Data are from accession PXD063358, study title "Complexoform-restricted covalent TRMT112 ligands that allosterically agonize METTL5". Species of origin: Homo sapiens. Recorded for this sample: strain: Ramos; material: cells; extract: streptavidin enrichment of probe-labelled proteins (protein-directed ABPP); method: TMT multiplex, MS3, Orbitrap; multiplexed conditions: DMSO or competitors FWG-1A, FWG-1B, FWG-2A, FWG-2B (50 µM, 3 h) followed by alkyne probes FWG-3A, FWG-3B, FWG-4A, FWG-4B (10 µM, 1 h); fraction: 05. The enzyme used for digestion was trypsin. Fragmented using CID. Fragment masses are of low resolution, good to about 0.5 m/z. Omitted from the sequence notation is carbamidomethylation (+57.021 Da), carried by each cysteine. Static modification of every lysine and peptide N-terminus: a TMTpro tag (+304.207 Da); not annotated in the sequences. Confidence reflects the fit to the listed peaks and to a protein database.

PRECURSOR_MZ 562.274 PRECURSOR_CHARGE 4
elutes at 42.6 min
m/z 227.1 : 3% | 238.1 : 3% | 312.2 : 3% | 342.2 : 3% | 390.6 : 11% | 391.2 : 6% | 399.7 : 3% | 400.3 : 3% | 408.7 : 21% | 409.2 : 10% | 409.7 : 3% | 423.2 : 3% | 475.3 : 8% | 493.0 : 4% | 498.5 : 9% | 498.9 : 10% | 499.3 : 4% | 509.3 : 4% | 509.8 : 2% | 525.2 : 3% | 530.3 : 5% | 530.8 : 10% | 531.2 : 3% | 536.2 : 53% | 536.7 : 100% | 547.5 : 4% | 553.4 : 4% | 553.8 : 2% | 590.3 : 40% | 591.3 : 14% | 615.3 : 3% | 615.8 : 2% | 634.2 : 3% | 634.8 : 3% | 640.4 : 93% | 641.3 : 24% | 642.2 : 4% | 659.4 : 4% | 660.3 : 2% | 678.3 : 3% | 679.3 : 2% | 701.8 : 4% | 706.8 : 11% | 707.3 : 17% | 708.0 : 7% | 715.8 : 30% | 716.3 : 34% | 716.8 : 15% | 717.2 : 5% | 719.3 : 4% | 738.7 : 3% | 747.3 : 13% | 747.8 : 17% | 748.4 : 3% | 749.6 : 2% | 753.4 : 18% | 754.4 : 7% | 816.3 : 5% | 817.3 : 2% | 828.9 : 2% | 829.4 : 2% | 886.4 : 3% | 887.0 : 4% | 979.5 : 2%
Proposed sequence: GYDLPEHISNPEDYHR - very strong
Chemical formula: C93[13C]7H145N25[15N]2O32; Source protein: Interferon regulatory factor 4 (IRF4, Q15306); Protein positions: 427-442; Protein's organism: Homo sapiens; Residues whose order the peaks leave open: G1-Y2, P5-E6, H7-I8, S9-N10, H15-R16
Assignments: [(536.7, "y13+++"), (640.4, "b3"), (590.3, "y4"), (716.3, "b10++"), (641.3, "b3 isotope"), (408.7, "y6++"), (753.4, "b4"), (591.3, "y4 isotope"), (747.3, "y12++"), (706.8, "b10-H2O++"), (498.9, "y12+++"), (475.3, "y3"), (754.4, "b4 isotope"), (816.3, "y6"), (719.3, "y5"), (509.3, "y8++"), (615.3, "b8++"), (886.4, "b13++"), (525.2, "b2"), (312.2, "y2"), (979.5, "b6"), (817.3, "y6 isotope")]